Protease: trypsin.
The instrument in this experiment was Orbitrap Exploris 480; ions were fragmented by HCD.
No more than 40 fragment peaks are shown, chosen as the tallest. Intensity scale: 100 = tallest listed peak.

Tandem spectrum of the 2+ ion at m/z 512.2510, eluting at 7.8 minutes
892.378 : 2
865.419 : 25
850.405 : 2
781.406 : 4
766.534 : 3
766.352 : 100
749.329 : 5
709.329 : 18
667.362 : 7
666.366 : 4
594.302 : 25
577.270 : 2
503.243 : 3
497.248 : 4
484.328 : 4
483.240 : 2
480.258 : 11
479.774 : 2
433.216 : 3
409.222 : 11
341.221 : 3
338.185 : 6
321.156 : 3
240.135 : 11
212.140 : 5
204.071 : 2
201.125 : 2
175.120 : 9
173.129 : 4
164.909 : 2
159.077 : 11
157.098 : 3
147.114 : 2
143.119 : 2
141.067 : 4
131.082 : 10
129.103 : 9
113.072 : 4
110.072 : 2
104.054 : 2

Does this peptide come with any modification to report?
Nope.

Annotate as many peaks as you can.
* 175.120 = y1
* 338.185 = y2
* 409.222 = y3
* 480.258 = y4
* 594.302 = y5
* 709.329 = y6
* 766.352 = y7
* 865.419 = y8
* 433.216 = y8++
* 159.077 = b2
* 321.156 = y2-NH3
* 577.270 = y5-NH3
* 749.329 = y7-NH3
* 141.067 = b2-H2O
* 240.135 = b3-H2O
* 131.082 = a2
* 503.243 = precursor-H2O++
* 129.103 = internal VG-CO
* 157.098 = internal VG
* 173.129 = internal TV-CO
* 201.125 = internal TV

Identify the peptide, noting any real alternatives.
1) GTVGDNAAYR | confident, 99%

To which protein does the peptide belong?
Antibiotic biosynthesis monooxygenase (DEACI_1825, A0A8S0WFM0), residues 64 to 73.

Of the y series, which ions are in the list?
y1, y2, y3, y4, y5, y6, y7 and y8.